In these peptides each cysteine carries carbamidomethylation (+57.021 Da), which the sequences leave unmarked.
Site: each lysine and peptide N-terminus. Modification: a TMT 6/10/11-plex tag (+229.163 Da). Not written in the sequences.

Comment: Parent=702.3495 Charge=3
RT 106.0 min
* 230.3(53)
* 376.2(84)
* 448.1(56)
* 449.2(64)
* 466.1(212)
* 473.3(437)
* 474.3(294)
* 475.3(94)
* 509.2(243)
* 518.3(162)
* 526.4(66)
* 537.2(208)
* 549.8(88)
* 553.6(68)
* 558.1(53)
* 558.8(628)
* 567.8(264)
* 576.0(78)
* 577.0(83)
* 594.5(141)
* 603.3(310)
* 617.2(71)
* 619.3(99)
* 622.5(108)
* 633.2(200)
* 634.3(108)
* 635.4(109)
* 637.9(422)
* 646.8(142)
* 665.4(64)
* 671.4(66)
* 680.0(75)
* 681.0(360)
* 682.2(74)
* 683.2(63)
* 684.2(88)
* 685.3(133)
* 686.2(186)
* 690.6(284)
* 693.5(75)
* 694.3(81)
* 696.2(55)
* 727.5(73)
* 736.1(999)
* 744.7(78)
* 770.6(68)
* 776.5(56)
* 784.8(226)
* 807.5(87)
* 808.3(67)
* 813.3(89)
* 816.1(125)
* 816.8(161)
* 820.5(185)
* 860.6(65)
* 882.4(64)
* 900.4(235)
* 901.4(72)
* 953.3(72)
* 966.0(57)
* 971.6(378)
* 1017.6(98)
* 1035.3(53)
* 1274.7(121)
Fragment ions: {"466.1": "y3 +W(kyn)TR", "537.2": "y4 +A", "813.3": "y6 +IY", "900.4": "y7 +S", "971.6": "y8 +A", "1035.3": "b8", "518.3": "b8^2", "567.8": "b9^2 +V", "603.3": "b10^2 +A", "646.8": "b11^2 +S", "784.8": "b13^2 +IY", "820.5": "b14^2 +A", "966.0": "b16^2 +W(kyn)T", "448.1": "y3-H2O", "449.2": "y3-NH3", "882.4": "y7-H2O", "509.2": "b8-H2O^2", "558.8": "b9-H2O^2", "594.5": "b10-H2O^2", "637.9": "b11-H2O^2", "694.3": "b12-H2O^2", "901.4": "y7 M+1"}
Best candidate: GEETSTNSVASIYAW(kyn)TR [40%]
Precursor neutral mass: 2104.027 Da

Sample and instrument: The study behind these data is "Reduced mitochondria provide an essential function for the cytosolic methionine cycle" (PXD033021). Organism: Paratrimastix pyriformis. Conditions of this sample: material: cells; tmt channels: differential centrifugation subcellular fractions (LOPIT). The digesting enzyme was trypsin. Instrument and fragmentation method: Orbitrap Fusion, CID. Fragment masses are of low resolution, good to about 0.5 m/z.